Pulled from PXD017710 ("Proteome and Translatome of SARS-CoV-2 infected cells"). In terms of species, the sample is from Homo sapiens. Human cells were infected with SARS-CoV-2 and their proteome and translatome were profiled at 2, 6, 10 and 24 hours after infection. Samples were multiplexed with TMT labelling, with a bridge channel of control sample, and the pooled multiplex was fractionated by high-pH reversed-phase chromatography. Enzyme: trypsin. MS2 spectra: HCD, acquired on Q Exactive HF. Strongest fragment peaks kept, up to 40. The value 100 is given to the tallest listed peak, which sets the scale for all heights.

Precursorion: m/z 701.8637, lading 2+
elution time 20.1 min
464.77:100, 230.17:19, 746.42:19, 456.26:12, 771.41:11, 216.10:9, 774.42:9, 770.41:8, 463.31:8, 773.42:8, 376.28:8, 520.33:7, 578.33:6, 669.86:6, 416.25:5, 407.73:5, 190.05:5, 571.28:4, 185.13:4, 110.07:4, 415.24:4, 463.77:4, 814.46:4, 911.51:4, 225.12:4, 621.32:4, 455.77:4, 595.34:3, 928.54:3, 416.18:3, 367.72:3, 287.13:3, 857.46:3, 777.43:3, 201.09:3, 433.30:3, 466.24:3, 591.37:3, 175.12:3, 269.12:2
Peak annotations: 376.28 = y1 +K(+229.16); 463.31 = y2 +S; 578.33 = y3 +D; 416.25 = y5++ +PR; 928.54 = y6 +P; 464.77 = y6++; 190.05 = b1 +(+42.01)-M(+15.99); 814.46 = y5-NH3; 407.73 = y5-NH3++; 911.51 = y6-NH3; 455.77 = y6-H2O++; 456.26 = y6-NH3++; 225.12 = b2-CH4SO; 669.86 = prec-CH4SO++; 466.24 = internal-DPPR; 230.17 = whole tag
Possible peptides:
- (+42.01)-M(+15.99)VADPPRDSK(+229.16)	confident, 99%
Formula: C56[13C]4H100N15[15N]O20S; Calculated monoisotopic mass: 1401.7125 Da; Mass error: +0.2 ppm; Share of listed intensity explained: 61%; Residues whose order the peaks leave open: V2-D4, P6-R7